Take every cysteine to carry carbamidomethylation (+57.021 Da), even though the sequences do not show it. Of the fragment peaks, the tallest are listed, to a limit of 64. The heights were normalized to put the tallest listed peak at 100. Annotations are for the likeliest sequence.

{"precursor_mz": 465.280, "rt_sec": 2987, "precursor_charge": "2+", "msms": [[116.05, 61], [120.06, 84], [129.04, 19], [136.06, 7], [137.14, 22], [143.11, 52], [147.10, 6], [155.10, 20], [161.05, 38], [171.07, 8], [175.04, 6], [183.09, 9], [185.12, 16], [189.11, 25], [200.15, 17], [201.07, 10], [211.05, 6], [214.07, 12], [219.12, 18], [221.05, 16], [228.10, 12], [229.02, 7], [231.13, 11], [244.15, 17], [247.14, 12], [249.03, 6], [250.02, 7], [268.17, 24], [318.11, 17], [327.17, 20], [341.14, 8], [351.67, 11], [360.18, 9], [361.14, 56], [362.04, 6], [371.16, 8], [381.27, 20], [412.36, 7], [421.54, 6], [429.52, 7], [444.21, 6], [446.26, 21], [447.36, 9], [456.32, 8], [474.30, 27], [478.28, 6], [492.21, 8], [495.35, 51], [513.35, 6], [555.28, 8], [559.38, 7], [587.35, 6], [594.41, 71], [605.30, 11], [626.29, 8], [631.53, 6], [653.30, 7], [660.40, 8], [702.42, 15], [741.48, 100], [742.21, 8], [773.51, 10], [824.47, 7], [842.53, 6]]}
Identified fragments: 120.06 [imm F], 137.14 [y1-18], 155.10 [y1], 161.05 [a2], 171.07 [b2-18], 189.11 [b2], 268.17 [y2], 318.11 [b3-18], 371.16 [y6^2], 381.27 [y3], 456.32 [p-18^2], 478.28 [y4-17], 495.35 [y4], 594.41 [y5], 741.48 [y6], 824.47 [y7-18], 842.53 [y7]
Proposed peptide: STFVNILK(+8.01)
Reliability: 99%
Molecular formula: C37[13C]6H72N8[15N]2O12
Cleavages seen: 7 of 7
Protein match: Deoxycytidine kinase (DCK, P27707)
Neutral mass: 928.545 Da
Residues whose order the peaks leave open: none

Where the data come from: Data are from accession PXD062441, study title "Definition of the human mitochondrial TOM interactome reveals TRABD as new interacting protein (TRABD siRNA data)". Sample source (organism): Homo sapiens. Sample conditions: strain: HEK293 Flp-In T-REx; material: whole cell lysate; medium: SILAC DMEM high glucose with 10% dialyzed FBS; time: 72 h after siRNA transfection; silac mix: TRABD siRNA versus non-targeting siRNA. For digestion, trypsin was used. Which instrument and fragmentation? Orbitrap Ascend and HCD. Fragment tolerance: 0.5 m/z.